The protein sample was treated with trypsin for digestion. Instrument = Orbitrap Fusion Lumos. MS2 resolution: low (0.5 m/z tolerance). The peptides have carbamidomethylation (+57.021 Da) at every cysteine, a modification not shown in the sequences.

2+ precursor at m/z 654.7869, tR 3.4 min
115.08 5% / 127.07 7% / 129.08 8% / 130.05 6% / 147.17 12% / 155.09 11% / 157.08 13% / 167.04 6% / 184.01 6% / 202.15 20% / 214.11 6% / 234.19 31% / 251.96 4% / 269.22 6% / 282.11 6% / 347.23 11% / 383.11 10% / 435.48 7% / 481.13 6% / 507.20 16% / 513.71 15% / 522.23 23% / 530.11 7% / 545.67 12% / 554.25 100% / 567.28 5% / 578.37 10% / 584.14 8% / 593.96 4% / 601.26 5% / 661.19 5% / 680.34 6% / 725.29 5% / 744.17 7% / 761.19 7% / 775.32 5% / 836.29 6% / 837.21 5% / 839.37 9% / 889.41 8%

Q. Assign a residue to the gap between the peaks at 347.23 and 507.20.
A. It works out to 159.97, which fits cysteine (C) with carbamidomethylation (residue mass 160.03).

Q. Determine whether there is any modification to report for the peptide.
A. Yes: oxidation on M7.

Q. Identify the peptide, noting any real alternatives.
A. SNPGNNM(+15.99)ACISK (near certain)

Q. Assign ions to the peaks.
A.
| m/z | ion |
|---|---|
| 554.25 | y10 2+ |
| 234.19 | y2 |
| 202.15 | b2 |
| 507.20 | y4 |
| 147.17 | y1 |
| 347.23 | y3 |
| 578.37 | y5 |
| 839.37 | y7 |
| 584.14 | b6 |
| 129.08 | y1-H2O |
| 282.11 | b3-NH3 |
| 184.01 | b2-H2O |
| 567.28 | b6-NH3 |
| 725.29 | y6 |

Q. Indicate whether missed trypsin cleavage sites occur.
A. None.